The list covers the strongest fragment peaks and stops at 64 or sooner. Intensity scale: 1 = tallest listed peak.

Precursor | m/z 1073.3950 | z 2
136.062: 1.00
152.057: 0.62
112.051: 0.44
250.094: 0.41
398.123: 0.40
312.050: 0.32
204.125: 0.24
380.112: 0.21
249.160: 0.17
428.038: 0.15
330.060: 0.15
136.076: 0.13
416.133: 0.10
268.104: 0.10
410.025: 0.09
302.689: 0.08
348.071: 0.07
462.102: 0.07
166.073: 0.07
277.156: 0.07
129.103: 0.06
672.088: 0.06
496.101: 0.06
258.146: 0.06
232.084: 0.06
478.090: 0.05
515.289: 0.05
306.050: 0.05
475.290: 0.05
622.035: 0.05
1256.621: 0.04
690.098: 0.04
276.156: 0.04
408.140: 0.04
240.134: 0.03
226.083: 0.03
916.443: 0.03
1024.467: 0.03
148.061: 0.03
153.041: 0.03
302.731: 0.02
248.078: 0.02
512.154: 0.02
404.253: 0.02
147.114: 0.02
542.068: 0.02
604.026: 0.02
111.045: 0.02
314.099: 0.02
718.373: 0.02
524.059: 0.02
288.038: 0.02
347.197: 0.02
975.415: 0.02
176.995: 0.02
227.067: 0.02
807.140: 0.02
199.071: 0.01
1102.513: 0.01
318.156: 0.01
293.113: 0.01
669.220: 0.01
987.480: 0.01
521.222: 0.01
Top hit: LYEDES[Phospho]EDAT[Phospho]DNEAKEK (fairly high, 90%)
Elemental formula: C81H126N20O44P2; Mass error: +2.0 ppm; Cleavages seen: 7 of 16; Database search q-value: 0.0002; Order not shown by the fragments: L1-Y2, E3-D4, E5-D11, N12-E13
Assignments:
- 147.114: y1
- 276.156: y2
- 404.253: y3
- 475.290: y4
- 718.373: y6
- 277.156: b2
- 521.222: b4
- 129.103: y1-H2O
- 258.146: y2-H2O
- 916.443: y8-H3PO4
- 987.480: y9-H3PO4
- 1102.513: y10-H3PO4
- 249.160: a2
- 136.076: immonium Y

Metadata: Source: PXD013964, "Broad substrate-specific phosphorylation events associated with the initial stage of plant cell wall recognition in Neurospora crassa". Species of origin: Neurospora crassa. Experimental condition: strain: FGSC 2489; genotype: wild type; medium: Vogel's salts, pre-grown on 2% sucrose; treatment: cellobiose; dose: 0.5%; time: 2 minute; extract: IMAC phosphopeptide enrichment. Proteins were subjected to digestion with trypsin. Note that the instrument was Q Exactive.